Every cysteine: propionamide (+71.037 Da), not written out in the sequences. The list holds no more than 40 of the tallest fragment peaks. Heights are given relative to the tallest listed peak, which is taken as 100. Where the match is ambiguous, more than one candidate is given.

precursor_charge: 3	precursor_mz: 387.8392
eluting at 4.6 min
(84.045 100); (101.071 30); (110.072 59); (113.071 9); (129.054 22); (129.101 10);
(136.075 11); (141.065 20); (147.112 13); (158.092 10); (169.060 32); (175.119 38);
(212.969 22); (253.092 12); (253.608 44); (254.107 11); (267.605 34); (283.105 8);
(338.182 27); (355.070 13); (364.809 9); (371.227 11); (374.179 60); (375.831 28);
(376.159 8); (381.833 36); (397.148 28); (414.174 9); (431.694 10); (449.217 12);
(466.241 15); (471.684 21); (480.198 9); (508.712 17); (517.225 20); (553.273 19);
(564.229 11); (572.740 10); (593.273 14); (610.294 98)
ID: QGNDHGSQYR
Probability: 0.99
Share of listed intensity explained: 72% | Cleavages seen: 8 of 9 | Order taken from the database: G2-N3
Explained peaks:
(84.045 100) immonium Q-NH3; (101.071 30) a1; (110.072 59) immonium H; (113.071 9) ?; (129.054 22) ?; (129.101 10) ?;
(136.075 11) immonium Y; (141.065 20) ?; (147.112 13) ?; (158.092 10) a2; (169.060 32) b2-NH3; (175.119 38) y1;
(212.969 22) ?; (253.092 12) int. DH; (253.608 44) ?; (254.107 11) ?; (267.605 34) b5-H2O++; (283.105 8) b3-NH3;
(338.182 27) y2; (355.070 13) ?; (364.809 9) ?; (371.227 11) ?; (374.179 60) y6++; (375.831 28) ?;
(376.159 8) ?; (381.833 36) parent-H2O+++; (397.148 28) b4-H2O; (414.174 9) ?; (431.694 10) y7++; (449.217 12) y3-NH3;
(466.241 15) y3; (471.684 21) ?; (480.198 9) y8-NH3++; (508.712 17) y9-NH3++; (517.225 20) y9++; (553.273 19) y4;
(564.229 11) ?; (572.740 10) ?; (593.273 14) y5-NH3; (610.294 98) y5

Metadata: Species of origin: Bos taurus. The digestion used trypsin. Instrument | Q Exactive HF.